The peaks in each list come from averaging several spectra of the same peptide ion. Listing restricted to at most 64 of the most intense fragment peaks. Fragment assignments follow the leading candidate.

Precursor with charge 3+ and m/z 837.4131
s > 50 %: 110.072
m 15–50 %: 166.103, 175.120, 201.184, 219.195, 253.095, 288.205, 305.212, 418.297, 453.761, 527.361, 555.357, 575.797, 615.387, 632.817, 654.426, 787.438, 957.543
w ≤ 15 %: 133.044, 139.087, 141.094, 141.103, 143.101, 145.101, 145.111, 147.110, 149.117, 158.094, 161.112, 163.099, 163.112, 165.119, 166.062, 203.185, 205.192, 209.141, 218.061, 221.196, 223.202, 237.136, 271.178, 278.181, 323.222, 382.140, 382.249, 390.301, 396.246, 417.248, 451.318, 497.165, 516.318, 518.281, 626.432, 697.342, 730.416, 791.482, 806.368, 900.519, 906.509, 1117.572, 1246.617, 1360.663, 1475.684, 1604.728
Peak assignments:
175.120 → y(1)
288.205 → y(2)
417.248 → y(3)
516.318 → y(4)
615.387 → y(5)
730.416 → y(6)
787.438 → y(7)
900.519 → y(8)
957.543 → y(9)
1117.572 → y(10)
1246.617 → y(11)
1360.663 → y(12)
1475.684 → y(13)
1604.728 → y(14)
418.297 → b(1)
555.357 → b(2)
278.181 → b(2)++
654.426 → b(3)
791.482 → b(4)
396.246 → b(4)++
906.509 → b(5)
453.761 → b(5)++
518.281 → b(6)++
575.797 → b(7)++
632.817 → b(8)++
697.342 → b(9)++
158.094 → y(1)-NH3
271.178 → y(2)-NH3
390.301 → a(1)
527.361 → a(2)
626.432 → a(3)
209.141 → HV-CO internal
218.061 → C(+57.02)G internal
237.136 → HV internal
253.095 → HD internal
382.140 → HDE internal
497.165 → HDEN(+0.98) internal
110.072 → imm H
133.044 → imm C(cam)
305.212 → tag ion
Match: (+304.21)-LHVHDEN(+0.98)NEC(+57.02)GIGDVVEIR
Estimated probability: 0.95
Matched intensity: 74%; Protein: Small ribosomal subunit protein uS17 (rpsQ, P0AG63); Position in protein: 44-62; Species: Escherichia coli; Order not shown by the fragments: none

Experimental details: The material is from Escherichia coli. Fragmentation method: HCD.